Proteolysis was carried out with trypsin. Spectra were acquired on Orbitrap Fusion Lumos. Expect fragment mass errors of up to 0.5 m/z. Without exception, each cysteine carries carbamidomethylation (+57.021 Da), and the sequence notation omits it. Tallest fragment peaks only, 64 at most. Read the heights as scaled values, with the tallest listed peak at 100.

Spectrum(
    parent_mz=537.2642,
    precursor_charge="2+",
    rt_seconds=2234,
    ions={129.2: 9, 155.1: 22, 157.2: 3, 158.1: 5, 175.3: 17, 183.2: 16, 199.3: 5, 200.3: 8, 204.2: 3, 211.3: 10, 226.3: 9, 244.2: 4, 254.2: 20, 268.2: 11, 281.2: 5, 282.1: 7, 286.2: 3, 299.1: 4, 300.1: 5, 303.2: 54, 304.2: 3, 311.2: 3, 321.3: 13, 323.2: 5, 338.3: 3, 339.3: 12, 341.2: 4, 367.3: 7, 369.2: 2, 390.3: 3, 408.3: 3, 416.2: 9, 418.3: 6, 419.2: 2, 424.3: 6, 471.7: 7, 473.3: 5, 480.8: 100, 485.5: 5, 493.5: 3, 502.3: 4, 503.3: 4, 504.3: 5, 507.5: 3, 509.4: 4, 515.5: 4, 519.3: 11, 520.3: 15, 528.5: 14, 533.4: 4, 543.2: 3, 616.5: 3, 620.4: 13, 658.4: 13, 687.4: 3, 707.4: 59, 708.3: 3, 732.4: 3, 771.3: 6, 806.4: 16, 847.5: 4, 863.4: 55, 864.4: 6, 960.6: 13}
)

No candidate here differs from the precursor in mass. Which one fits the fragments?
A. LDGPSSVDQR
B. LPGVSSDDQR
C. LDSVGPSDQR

Option: B; peptide: LPGVSSDDQR.

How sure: 0.99
Peak labels: 175.3 y1 +R, 303.2 y2 +Q, 418.3 y3 +D, 533.4 y4 +D, 620.4 y5 +S, 707.4 y6 +S, 806.4 y7 +V, 863.4 y8 +G, 960.6 y9 +P, 480.8 y9++, 211.3 b2 +LP, 268.2 b3 +G, 367.3 b4 +V, 157.2 y1-H2O, 158.1 y1-NH3, 286.2 y2-NH3, 183.2 a2, 339.3 a4, 528.5 precursor-H2O++, 708.3 y6 iso1, 864.4 y8 iso1